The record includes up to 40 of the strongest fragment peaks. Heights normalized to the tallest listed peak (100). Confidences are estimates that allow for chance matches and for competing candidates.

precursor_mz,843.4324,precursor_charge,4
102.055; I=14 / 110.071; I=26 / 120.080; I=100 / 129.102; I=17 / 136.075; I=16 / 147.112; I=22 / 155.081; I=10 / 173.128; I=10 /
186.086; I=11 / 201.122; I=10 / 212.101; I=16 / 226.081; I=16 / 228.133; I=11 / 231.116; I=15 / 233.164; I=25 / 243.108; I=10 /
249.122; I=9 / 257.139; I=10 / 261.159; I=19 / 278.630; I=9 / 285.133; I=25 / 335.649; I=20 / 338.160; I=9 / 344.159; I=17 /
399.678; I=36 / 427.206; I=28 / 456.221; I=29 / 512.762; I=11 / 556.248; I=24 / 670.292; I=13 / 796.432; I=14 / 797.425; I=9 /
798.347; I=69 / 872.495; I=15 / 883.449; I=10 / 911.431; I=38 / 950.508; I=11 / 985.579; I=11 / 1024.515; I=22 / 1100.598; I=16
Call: HFAAENQLLFTEASALNAENVDLSFHQLLK (90%)
Modifications: none; Intensity explained: 83%; Observed mass: 3369.700 Da; Order not shown by the fragments: H1-F2, F10-V21, S24-L29
Matched peaks:
147.112: y1
872.495: y7
985.579: y8
1100.598: y9
285.133: b2
427.206: b4
556.248: b5
278.630: b5²⁺
670.292: b6
335.649: b6²⁺
798.347: b7
399.678: b7²⁺
911.431: b8
456.221: b8²⁺
1024.515: b9
512.762: b9²⁺
129.102: y1-H2O
338.160: b3-H2O
257.139: a2
173.128: int. LS-CO
186.086: int. NA
201.122: int. LS
228.133: int. LN
233.164: int. LF-CO
243.108: int. NQ
249.122: int. FT
261.159: int. LF
102.055: immonium E
110.071: immonium H
120.080: immonium F

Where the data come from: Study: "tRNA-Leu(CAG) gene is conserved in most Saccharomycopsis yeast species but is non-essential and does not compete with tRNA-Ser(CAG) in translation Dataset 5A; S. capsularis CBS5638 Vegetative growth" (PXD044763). Sample: Saccharomycopsis capsularis. Experimental condition: strain: CBS5638; material: cells; time: 3 days (vegetative growth); medium: YPD agar. Proteins were subjected to digestion with trypsin. Which instrument and fragmentation? Q Exactive and HCD.